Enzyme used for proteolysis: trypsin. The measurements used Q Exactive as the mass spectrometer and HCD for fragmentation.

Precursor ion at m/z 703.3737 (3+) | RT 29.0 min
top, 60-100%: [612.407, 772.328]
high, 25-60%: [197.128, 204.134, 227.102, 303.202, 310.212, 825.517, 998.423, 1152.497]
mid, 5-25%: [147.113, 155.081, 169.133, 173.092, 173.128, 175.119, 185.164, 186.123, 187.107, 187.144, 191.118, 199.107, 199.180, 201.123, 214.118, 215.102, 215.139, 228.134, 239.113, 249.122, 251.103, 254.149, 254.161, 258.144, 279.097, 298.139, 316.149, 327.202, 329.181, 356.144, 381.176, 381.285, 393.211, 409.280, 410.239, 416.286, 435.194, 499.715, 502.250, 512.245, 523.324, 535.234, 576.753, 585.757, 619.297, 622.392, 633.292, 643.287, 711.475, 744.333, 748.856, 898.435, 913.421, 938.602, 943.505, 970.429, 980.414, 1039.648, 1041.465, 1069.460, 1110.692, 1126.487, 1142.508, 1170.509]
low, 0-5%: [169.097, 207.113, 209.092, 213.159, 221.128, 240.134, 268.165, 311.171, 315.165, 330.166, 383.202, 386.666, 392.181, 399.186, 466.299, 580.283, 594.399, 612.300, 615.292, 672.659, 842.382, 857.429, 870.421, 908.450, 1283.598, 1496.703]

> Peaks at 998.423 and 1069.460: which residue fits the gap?
The gap equals 71.037 and corresponds to alanine (A), which has a residue mass of 71.037.

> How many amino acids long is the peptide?
19 residues.

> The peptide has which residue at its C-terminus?
Lysine (K).

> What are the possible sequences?
RPEEMEPEATINVPVLVGK
Estimated confidence: 0.99

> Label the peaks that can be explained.
y1 147.11, internal AT-H2O 155.08, internal VP-CO 169.13, internal AT 173.09, internal VL-CO 185.16, y2-H2O 186.12, y2-NH3 187.11, internal TI-CO 187.14, internal VP 197.13, internal PE-CO 199.11, y2 204.13, internal PE-H2O 209.09, internal VL 213.16, internal NV 214.12, internal TI 215.14, internal PE 227.10, internal IN 228.13, b2 254.16, internal PEA 298.14, y3 303.20, internal PVL 310.21, internal NVP 311.17, internal INV 327.20, internal TIN 329.18, internal PEE 356.14, b3 383.20, b6++ 386.67, internal PEAT 399.19, internal VPVL 409.28, internal NVPV 410.24, y4 416.29, b7++ 435.19, internal PVLVG 466.30, b8++ 499.72, b4 512.25, b9++ 535.23, b10-H2O++ 576.75, b10++ 585.76, y6 612.41, a5 615.29, b11-H2O++ 633.29, b5 643.29, y7 711.48, a6 744.33, b13++ 748.86, b6 772.33, y8 825.52, y9 938.60, a8 970.43, b8-H2O 980.41, b8 998.42, y10 1039.65, a9 1041.47, b9 1069.46, y11 1110.69, a10 1142.51, b10-H2O 1152.50, b10 1170.51, b11 1283.60, b13 1496.70

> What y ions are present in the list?
y1, y2, y3, y4, y6, y7, y8, y9, y10 and y11.

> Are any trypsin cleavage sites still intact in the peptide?
None.

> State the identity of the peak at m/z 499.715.
m/z 499.715 is assigned as b8++, that is, the first 8 residues (RPEEMEPE), charge 2+.